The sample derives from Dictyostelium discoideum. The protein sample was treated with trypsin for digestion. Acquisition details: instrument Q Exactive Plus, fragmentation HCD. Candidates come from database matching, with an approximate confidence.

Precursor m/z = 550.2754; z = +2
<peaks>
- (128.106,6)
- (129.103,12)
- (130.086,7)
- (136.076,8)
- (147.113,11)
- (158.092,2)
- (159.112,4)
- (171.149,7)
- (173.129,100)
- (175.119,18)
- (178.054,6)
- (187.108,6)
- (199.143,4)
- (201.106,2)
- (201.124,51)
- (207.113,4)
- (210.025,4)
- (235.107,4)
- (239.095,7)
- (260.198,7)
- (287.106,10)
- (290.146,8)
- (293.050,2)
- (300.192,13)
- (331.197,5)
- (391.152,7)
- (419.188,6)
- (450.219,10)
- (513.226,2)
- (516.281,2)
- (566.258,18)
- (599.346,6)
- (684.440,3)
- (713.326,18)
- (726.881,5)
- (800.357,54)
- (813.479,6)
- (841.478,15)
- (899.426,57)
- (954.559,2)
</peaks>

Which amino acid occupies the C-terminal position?
Arginine, symbol R.

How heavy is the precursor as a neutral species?
That works out to 1098.536 Da: (m/z − 1.00728) × 2.

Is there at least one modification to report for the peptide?
No, there is none to report.

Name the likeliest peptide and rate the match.
SIVSFFEDR
Confidence in the match: 99%

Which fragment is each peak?
175.119	y1
290.146	y2
419.188	y3
566.258	y4
713.326	y5
800.357	y6
899.426	y7
450.219	y7^2
201.124	b2
300.192	b3
158.092	y1-NH3
516.281	b5-H2O
173.129	a2
159.112	int(VS-CO)
187.108	int(VS)
207.113	int(SF-CO)
235.107	int(SF)